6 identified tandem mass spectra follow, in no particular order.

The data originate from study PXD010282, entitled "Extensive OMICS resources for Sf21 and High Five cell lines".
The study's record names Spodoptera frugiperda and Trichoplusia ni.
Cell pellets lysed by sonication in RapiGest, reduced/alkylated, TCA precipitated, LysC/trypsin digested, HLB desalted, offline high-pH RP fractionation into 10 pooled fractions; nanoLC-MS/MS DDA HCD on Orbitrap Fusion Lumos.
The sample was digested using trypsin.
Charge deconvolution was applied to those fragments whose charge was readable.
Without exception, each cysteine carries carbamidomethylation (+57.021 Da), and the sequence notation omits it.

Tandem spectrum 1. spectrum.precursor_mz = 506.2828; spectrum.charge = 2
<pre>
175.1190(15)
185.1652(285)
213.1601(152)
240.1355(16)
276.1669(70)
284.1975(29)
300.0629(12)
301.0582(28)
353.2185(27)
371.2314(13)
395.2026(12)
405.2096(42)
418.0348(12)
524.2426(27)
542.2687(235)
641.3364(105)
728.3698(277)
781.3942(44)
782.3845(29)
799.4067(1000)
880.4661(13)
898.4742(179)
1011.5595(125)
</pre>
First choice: LVASVHETR
Match confidence: 99%
Modified residues: none; Precursor error: +0.2 ppm; Intensity explained: 97%; Protein match: UTP--glucose-1-phosphate uridylyltransferase (LOC113501660, A0A7E5WD39)
Fragment ions: 175.1190 = y1, 185.1652 = a2, 213.1601 = b2, 276.1669 = y2, 284.1975 = b3, 353.2185 = b4-H2O, 371.2314 = b4, 395.2026 = int. ASVH, 405.2096 = y3, 542.2687 = y4, 641.3364 = y5, 728.3698 = y6, 781.3942 = y7-H2O, 782.3845 = y7-NH3, 799.4067 = y7, 880.4661 = y8-H2O, 898.4742 = y8, 1011.5595 = p

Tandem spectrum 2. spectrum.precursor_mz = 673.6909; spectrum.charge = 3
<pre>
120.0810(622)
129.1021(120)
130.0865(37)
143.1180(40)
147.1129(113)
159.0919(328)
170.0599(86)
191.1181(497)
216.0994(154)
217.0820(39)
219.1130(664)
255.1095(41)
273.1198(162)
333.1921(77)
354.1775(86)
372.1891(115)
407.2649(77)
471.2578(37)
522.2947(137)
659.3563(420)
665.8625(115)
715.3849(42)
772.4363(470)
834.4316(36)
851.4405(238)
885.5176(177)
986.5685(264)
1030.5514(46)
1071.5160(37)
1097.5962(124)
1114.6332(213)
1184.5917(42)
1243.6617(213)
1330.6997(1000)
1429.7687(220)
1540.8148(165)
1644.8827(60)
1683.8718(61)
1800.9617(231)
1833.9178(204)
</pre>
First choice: FAVGSQVSEQTIIHDFLK
Match confidence: 99%
Modified residues: none; Precursor error: +1.8 ppm; Intensity explained: 87%; Protein match: DNA replication licensing factor MCM5 (LOC113498723, A0A7E5W215)
Fragment ions: 120.0810 = F immonium, 129.1021 = y1-H2O, 130.0865 = y1-NH3, 147.1129 = y1, 191.1181 = a2, 216.0994 = int. SQ, 217.0820 = int. SE, 219.1130 = b2, 255.1095 = int. GSQ-H2O, 273.1198 = int. GSQ, 372.1891 = int. VGSQ, 407.2649 = y3, 522.2947 = y4, 659.3563 = y5, 665.8625 = y11++, 715.3849 = y12++, 772.4363 = y6, 851.4405 = y15++, 885.5176 = y7, 986.5685 = y8, 1097.5962 = y9-NH3, 1114.6332 = y9, 1243.6617 = y10, 1330.6997 = y11, 1429.7687 = y12, 1540.8148 = y13-NH3, 1644.8827 = y14, 1683.8718 = y15-H2O, 1800.9617 = y16

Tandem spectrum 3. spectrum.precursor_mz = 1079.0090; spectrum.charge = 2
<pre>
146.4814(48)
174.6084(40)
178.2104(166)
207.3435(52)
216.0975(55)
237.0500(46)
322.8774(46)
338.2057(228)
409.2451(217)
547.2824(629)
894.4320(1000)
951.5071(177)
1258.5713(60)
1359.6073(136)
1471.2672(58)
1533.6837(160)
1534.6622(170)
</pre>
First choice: (-17.03)-QIIASQSSTSNYPSYPSSTR
Match confidence: 90%
Modified residues: cyclisation to pyroglutamate on the N-terminus; Precursor error: +0.6 ppm; Intensity explained: 76%; Protein match: Nuclear pore complex protein Nup153 (LOC113506133, A0A7E5WVF1)
Fragment ions: 216.0975 = int. SQ, 338.2057 = b3, 409.2451 = b4, 547.2824 = y5, 894.4320 = y8, 1258.5713 = y11, 1359.6073 = y12, 1533.6837 = y14

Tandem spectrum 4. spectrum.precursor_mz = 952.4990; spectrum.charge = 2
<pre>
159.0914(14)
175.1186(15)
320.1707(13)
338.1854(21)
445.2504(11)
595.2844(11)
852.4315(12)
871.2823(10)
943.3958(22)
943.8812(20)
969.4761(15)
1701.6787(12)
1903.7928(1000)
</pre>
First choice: SLHQEQFVLAELQAYK
Match confidence: 90%
Modified residues: none; Precursor error: -0.3 ppm; Intensity explained: 6%; Protein match: Protein transport protein sec16 (LOC113494061, A0A7E5VI51)
Fragment ions: 320.1707 = b3-H2O, 338.1854 = b3, 595.2844 = b5, 852.4315 = y14++, 969.4761 = b8

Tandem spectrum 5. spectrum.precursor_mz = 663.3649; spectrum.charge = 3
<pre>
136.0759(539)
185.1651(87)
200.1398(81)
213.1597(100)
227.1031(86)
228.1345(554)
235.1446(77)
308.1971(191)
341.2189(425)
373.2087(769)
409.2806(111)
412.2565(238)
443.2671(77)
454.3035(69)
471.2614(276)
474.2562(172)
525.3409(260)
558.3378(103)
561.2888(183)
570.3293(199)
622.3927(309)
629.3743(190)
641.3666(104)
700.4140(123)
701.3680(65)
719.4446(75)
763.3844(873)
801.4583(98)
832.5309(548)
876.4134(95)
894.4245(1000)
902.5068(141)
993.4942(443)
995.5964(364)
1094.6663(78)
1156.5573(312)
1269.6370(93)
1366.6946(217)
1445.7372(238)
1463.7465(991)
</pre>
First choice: INLIAPPLYVMTTSTPEK
Match confidence: 99%
Modified residues: none; Precursor error: +1.4 ppm; Intensity explained: 89%
Fragment ions: 136.0759 = Y immonium, 200.1398 = a2, 227.1031 = int. PE, 228.1345 = b2, 308.1971 = int. PPL, 341.2189 = b3, 373.2087 = y3, 412.2565 = int. NLIA, 454.3035 = b4, 471.2614 = int. PPLY, 474.2562 = y4, 525.3409 = b5, 561.2888 = y5, 570.3293 = int. PPLYV, 622.3927 = b6, 701.3680 = int. PPLYVM, 719.4446 = b7, 763.3844 = y7, 832.5309 = b8, 876.4134 = y8-H2O, 894.4245 = y8, 993.4942 = y9, 995.5964 = b9, 1094.6663 = b10, 1156.5573 = y10, 1269.6370 = y11, 1366.6946 = y12, 1445.7372 = y13-H2O, 1463.7465 = y13

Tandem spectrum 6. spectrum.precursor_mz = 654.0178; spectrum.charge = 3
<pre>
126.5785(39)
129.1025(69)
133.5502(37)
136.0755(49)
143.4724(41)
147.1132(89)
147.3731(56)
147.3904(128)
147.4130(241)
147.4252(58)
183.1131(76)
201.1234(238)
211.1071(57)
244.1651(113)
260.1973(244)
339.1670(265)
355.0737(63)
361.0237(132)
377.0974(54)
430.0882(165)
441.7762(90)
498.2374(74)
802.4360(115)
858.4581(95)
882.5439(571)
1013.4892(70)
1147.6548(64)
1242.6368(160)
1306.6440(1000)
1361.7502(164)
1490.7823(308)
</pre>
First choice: EVQLESQTYPGKKPDIK
Match confidence: 90%
Modified residues: none; Precursor error: +0.1 ppm; Intensity explained: 46%; Protein match: LDLR chaperone boca-like (LOC113498965, A0A7E5W366)
Fragment ions: 129.1025 = y1-H2O, 136.0755 = Y immonium, 147.1132 = y1, 201.1234 = a2, 211.1071 = b2-H2O, 260.1973 = y2, 339.1670 = b3-H2O, 441.7762 = y8++, 802.4360 = y14++, 882.5439 = y8, 1361.7502 = y12, 1490.7823 = y13